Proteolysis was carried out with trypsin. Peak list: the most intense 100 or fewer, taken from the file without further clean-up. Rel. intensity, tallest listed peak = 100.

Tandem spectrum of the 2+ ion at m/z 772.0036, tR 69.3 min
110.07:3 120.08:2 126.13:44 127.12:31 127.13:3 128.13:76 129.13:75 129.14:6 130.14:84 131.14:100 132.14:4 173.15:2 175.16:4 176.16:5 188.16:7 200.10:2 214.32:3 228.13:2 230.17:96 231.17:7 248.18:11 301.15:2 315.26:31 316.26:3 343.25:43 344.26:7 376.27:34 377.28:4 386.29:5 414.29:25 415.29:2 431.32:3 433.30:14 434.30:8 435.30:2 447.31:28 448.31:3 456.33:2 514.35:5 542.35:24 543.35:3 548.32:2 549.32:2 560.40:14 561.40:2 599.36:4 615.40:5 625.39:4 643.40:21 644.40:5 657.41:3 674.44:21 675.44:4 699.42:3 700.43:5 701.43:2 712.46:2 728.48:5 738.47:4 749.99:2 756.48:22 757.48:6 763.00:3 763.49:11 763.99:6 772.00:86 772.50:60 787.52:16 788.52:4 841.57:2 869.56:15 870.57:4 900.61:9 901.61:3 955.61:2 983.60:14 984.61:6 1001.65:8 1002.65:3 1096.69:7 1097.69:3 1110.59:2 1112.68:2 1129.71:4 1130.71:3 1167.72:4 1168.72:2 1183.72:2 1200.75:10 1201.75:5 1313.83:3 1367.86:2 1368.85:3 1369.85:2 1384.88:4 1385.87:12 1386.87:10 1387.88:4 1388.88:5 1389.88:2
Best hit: [TMT6plex]-IAQTLLNLAK[TMT6plex], very high
Calculated monoisotopic mass: 1541.9911 Da; Explained intensity: 89%; Cleavages seen: 9 of 9; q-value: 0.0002; Observed mass: 1541.993 Da
Assignments:
m/z 126.13: reporter
m/z 127.12: reporter
m/z 127.13: reporter
m/z 128.13: reporter
m/z 129.13: reporter
m/z 129.14: reporter
m/z 130.14: reporter
m/z 131.14: reporter
m/z 132.14: reporter 13C
m/z 200.10: internal AQ
m/z 228.13: internal LN
m/z 230.17: tag ion
m/z 231.17: tag ion 13C
m/z 301.15: internal AQT
m/z 315.26: a1
m/z 316.26: a1 13C
m/z 343.25: b1
m/z 344.26: b1 13C
m/z 376.27: y1
m/z 377.28: y1 13C
m/z 386.29: a2
m/z 414.29: b2
m/z 415.29: b2 13C
m/z 447.31: y2
m/z 448.31: y2 13C
m/z 514.35: a3
m/z 542.35: b3
m/z 543.35: b3 13C
m/z 560.40: y3
m/z 561.40: y3 13C
m/z 615.40: a4
m/z 625.39: b4-H2O
m/z 643.40: b4
m/z 644.40: b4 13C
m/z 657.41: y4-NH3
m/z 674.44: y4
m/z 675.44: y4 13C
m/z 728.48: a5
m/z 738.47: b5-H2O
m/z 756.48: b5
m/z 757.48: b5 13C
m/z 763.00: p-H2O^2
m/z 763.49: p-NH3^2
m/z 763.99: p-NH3^2 13C
m/z 772.00: p^2
m/z 772.50: p^2 13C
m/z 787.52: y5
m/z 788.52: y5 13C
m/z 841.57: a6
m/z 869.56: b6
m/z 870.57: b6 13C
m/z 900.61: y6
m/z 901.61: y6 13C
m/z 955.61: a7
m/z 983.60: b7
m/z 984.61: b7 13C
m/z 1001.65: y7
m/z 1002.65: y7 13C
m/z 1096.69: b8
m/z 1097.69: b8 13C
m/z 1112.68: y8-NH3
m/z 1129.71: y8
m/z 1130.71: y8 13C
m/z 1167.72: b9
m/z 1168.72: b9 13C
m/z 1183.72: y9-NH3
m/z 1200.75: y9
m/z 1201.75: y9 13C